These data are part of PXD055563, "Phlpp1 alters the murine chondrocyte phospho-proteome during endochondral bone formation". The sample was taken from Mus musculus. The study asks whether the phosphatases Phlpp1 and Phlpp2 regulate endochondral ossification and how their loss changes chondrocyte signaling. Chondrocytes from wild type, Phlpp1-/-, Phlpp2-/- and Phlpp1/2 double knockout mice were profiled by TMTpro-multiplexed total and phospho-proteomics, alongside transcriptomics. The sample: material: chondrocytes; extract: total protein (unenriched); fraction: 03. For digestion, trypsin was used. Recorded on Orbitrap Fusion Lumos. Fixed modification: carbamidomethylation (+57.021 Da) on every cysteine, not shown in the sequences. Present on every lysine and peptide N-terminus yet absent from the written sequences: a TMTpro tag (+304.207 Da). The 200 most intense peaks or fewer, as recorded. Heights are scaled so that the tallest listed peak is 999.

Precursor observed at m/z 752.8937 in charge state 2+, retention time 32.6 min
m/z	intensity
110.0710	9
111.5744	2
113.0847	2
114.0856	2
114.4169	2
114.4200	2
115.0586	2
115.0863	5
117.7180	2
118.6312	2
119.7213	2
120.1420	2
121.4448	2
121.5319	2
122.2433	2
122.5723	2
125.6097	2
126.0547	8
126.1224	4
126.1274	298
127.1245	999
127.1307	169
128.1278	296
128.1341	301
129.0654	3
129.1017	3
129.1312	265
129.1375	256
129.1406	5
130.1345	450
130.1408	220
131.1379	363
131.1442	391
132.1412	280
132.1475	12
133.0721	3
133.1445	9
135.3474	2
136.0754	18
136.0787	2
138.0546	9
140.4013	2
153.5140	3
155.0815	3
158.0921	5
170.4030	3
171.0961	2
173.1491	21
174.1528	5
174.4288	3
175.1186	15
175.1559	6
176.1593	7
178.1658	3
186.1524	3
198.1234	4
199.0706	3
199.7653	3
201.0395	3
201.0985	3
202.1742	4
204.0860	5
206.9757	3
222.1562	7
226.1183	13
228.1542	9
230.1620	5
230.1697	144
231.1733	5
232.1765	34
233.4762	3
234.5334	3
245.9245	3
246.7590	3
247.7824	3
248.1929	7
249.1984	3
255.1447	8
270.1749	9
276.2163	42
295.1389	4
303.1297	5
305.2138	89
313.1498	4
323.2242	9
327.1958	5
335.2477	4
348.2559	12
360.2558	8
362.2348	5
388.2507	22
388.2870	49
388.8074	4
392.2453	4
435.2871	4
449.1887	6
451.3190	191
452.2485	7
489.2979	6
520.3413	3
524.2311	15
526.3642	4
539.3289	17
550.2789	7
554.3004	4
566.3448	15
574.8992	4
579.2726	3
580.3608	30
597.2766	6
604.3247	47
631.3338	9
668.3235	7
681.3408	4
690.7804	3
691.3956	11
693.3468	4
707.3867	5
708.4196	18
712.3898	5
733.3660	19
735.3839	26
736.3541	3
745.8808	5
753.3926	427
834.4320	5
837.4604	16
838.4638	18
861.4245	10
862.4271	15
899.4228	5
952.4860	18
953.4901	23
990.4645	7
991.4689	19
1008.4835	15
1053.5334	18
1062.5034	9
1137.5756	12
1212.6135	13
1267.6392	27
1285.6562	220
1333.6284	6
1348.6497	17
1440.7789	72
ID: M(ox)TDEQEK
Match confidence: secure
Chemical formula: C50[13C]14H107N11[15N]4O23S; Monoisotopic mass: 1503.7736 Da; Mass error: -0.5 ppm; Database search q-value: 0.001; Protein match: Transcription factor SOX-9 (Sox9, Q04887); Residues: 10-16; Organism: Mus musculus; Neutral mass: 1503.773 Da
Fragment annotation: 126.1224 -> tag reporter, 126.1274 -> tag reporter, 127.1245 -> tag reporter, 127.1307 -> tag reporter, 128.1278 -> tag reporter, 128.1341 -> tag reporter, 129.1312 -> tag reporter, 129.1375 -> tag reporter, 129.1406 -> tag reporter, 130.1345 -> tag reporter, 130.1408 -> tag reporter, 131.1379 -> tag reporter, 131.1442 -> tag reporter, 132.1412 -> tag reporter, 132.1475 -> tag reporter, 133.1445 -> tag reporter, 305.2138 -> intact tag, 451.3190 -> y1, 452.2485 -> b1, 489.2979 -> b2-CH4SO, 580.3608 -> y2, 604.3247 -> b3-CH4SO, 668.3235 -> b3, 691.3956 -> y3-NH3, 708.4196 -> y3, 733.3660 -> b4-CH4SO, 837.4604 -> y4, 861.4245 -> b5-CH4SO, 952.4860 -> y5, 990.4645 -> b6-CH4SO, 1053.5334 -> y6